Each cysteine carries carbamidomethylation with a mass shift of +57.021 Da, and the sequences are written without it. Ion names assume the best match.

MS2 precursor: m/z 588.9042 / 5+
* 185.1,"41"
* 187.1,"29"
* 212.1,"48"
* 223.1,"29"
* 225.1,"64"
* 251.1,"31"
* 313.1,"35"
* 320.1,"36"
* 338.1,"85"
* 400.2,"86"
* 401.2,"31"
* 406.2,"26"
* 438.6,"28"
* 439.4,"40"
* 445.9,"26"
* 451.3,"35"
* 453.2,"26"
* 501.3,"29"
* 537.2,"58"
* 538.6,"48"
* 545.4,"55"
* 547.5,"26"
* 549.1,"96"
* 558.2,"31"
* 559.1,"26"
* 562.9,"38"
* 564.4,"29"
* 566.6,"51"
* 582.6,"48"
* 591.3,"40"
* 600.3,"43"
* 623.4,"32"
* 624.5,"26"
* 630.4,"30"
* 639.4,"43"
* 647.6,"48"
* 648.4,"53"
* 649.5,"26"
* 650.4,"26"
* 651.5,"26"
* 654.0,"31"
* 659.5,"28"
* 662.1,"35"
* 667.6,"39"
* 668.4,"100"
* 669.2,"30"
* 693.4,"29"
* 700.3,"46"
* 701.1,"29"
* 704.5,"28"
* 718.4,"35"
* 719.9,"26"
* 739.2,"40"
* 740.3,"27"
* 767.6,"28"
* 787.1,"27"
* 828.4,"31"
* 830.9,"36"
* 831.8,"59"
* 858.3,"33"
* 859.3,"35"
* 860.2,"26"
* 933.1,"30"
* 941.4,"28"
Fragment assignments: 212.1 -> y_2 +GK(+8.01), 313.1 -> y_3 +T, 400.2 -> y_4 +S, 537.2 -> y_5 +H, 700.3 -> y_6 +Y, 828.4 -> y_7 +Q, 941.4 -> y_8 +I, 767.6 -> y_13++, 859.3 -> y_15++ +AL, 933.1 -> y_16++ +F, 338.1 -> b_3 +LSH, 451.3 -> b_4 +I, 564.4 -> b_5 +L, 693.4 -> b_6 +E, 704.5 -> b_12++, 320.1 -> b_3-H2O, 401.2 -> y_4 13C
Ranking:
1) LSHILEMDHFALVVHEQIQYHSTGK(+8.01) 0.99
Intensity explained: 28% | Backbone bonds with an ion: 14 of 24 | Source protein: Cystathionine beta-synthase (CBS, P35520) | Residues: 499-523 | Species: Homo sapiens | Observed mass: 2939.485 Da

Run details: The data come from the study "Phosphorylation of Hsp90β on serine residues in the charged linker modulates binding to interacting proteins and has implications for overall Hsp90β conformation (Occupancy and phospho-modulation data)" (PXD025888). This sample is of Homo sapiens origin. Recorded on Orbitrap Fusion. Fragment tolerance: 0.5 m/z.